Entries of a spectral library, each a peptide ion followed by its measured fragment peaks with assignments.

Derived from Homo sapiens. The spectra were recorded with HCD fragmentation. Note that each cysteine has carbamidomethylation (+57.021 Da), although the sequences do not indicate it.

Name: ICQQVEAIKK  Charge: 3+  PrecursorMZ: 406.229
86.10 100 Imm-L/I
101.07 10 Imm-Q
102.06 17 Imm-E
110.07 8
120.08 4
129.07 2
129.10 55 y1-H2O
130.09 8 y1-NH3
131.12 11
133.04 7 Imm-C(cam)
136.08 20
147.11 20 y1
157.13 5
175.12 2
178.06 9
183.11 4
198.09 2
201.12 2
221.10 2
240.10 3
242.19 6 internal IK
245.08 5
246.13 2 a2
251.63 6
257.10 2
257.12 9 internal QQ
257.20 2 y2-H2O
272.07 3
274.12 12 b2
275.21 23 y2
284.13 6
285.68 3 y5-H2O^2
289.10 12 internal CQ
292.65 9
304.19 3
311.17 2
388.29 6 y3
400.13 2
402.18 9 b3
417.16 8 internal CQQ
419.21 13
454.76 6
455.26 6
459.33 22 y4
463.28 8 y8-H2O^2
463.77 12 y8-NH3^2
475.76 13
489.77 2
494.28 2
513.21 2 b4-NH3
516.23 2 internal CQQV
530.24 17 b4
534.78 2
535.28 3
543.78 5 y9-NH3^2
552.30 14 y9^2
570.36 10 y5-H2O
588.37 26 y5
607.37 2
629.30 2 b5
687.44 8 y6
716.30 2
798.47 5 y7-NH3
815.50 8 y7
Est. probability: 99%

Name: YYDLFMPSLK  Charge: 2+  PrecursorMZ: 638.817
91.05 3
101.07 3
102.05 2
104.05 3 Imm-M
110.07 14
119.05 3
120.08 20 Imm-F
129.07 4
129.10 5 y1-H2O
130.09 2 y1-NH3
133.04 7
133.13 2
136.08 100 Imm-Y
141.07 3
143.12 5
147.11 4 y1
152.03 3
157.13 2
159.09 2
159.11 4
169.06 5
173.13 2 internal SL-CO
175.12 2
177.10 3
183.15 3
185.09 3 internal PS
185.13 2
186.09 7
187.11 4
187.14 4
197.13 2
199.18 5
201.12 6 internal SL
211.14 2
215.14 3
229.12 6 internal DL
233.17 3 internal LF-CO
249.16 5
251.15 2
253.09 2
260.20 2 y2
261.16 3 internal LF
279.09 2
280.16 3 internal PSL-H2O
298.18 2 internal PSL
299.14 41 a2
327.13 6 b2
376.19 6 internal DLF
426.27 2 y4-H2O
442.16 11 b3
444.28 32 y4
455.26 2
503.30 2
508.32 2
526.30 7
575.32 9 y5
599.35 3
697.33 2
698.43 2
722.39 8 y6
803.44 2
835.47 6 y7
950.50 18 y8
1113.57 4 y9
Est. probability: 98%

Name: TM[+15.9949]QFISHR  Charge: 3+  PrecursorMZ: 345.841
110.07 2 Imm-H
120.08 9 Imm-F
129.05 25
132.98 2
134.99 3
150.06 4
150.99 12
151.06 4
156.59 4 y2^2
157.10 7
165.07 3
167.08 10
175.12 13 y1
185.09 7 b2-CH4SO
200.11 11 y3^2
212.10 3
214.05 10
215.13 2
231.08 5 b2-H2O
239.09 30
248.14 4 y4-NH3^2
248.62 4
249.09 10 b2
255.02 4
256.65 3 y4^2
266.96 3
276.10 4 internal M[+15.9949]Q
276.14 3 internal QF
284.01 10
284.98 8
290.83 3
296.15 3
302.99 16
305.16 10
309.83 6
312.18 16 y2
312.50 2
313.03 30
318.50 13
324.51 34 prec-CH4SO^3
329.02 4
330.19 6 y5^2
334.16 3
339.84 16 prec-H2O^3
359.14 3 b3-H2O
376.70 3
377.15 14 b3
381.20 6 y3-H2O
382.19 3 y3-NH3
385.21 30 y6-H2O^2
385.70 44 y6-NH3^2
394.21 11 y6^2
399.21 100 y3
429.25 3
435.73 10 y7-CH4SO^2
450.22 5
460.22 5 b4-CH4SO
461.76 5
467.73 29 y7^2
496.22 9 a4
506.21 4 b4-H2O
512.30 17 y4
524.22 28 b4
659.36 9 y5
Est. probability: 99%